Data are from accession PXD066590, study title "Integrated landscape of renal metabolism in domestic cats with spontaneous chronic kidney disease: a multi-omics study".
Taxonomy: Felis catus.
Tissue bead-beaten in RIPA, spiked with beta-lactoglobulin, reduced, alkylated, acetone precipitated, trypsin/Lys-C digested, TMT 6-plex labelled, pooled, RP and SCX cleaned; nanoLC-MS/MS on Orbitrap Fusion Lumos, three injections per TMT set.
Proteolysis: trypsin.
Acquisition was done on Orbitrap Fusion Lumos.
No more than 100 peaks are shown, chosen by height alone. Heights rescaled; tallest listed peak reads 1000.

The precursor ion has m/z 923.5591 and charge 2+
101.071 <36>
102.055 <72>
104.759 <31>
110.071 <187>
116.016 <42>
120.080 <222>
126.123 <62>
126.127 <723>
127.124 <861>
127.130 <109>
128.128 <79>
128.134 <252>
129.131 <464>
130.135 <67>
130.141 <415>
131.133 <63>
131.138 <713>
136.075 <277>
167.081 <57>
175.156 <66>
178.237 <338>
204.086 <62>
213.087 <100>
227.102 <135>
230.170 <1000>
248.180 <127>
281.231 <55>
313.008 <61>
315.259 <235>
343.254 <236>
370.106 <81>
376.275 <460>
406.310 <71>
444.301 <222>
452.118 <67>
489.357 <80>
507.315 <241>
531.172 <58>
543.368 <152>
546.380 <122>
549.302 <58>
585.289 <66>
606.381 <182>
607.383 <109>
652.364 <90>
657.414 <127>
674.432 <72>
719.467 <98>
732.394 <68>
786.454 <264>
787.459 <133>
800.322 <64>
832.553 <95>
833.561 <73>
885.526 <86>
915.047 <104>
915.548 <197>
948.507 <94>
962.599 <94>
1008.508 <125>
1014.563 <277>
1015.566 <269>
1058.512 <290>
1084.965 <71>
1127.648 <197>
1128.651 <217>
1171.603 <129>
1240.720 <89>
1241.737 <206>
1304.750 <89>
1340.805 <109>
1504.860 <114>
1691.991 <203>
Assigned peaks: y1 = 376.275; y2 = 507.315; y3 = 606.381; y4 = 719.467; y5 = 832.553; b1 = 343.254; b2 = 444.301; b3 = 543.368; b4 = 657.414; b5 = 786.454; b6 = 885.526; b7 = 1014.563; b8 = 1127.648; a1 = 315.259; precursor-NH3(2+) = 915.047; imm. E = 102.055; whole tag = 230.170; reporter ion = 126.123; reporter ion = 126.127; reporter ion = 127.124; reporter ion = 127.130; reporter ion = 128.128; reporter ion = 128.134; reporter ion = 129.131; reporter ion = 130.135; reporter ion = 130.141; reporter ion = 131.133; reporter ion = 131.138; y3 isotope = 607.383; b5 isotope = 787.459; y5 isotope = 833.561; precursor-NH3(2+) isotope = 915.548; b7 isotope = 1015.566; b8 isotope = 1128.651
Ranked matches:
  [+229.1629]-ITVNEVELLVMK[+229.1629] (99%)
Modifications: a TMT 6/10/11-plex tag on the N-terminus and a TMT 6/10/11-plex tag on K12; Molecular formula: C78[13C]8H150N16[15N]2O23S; Bond coverage: 11 of 11; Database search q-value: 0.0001; Precursor neutral mass: 1845.104 Da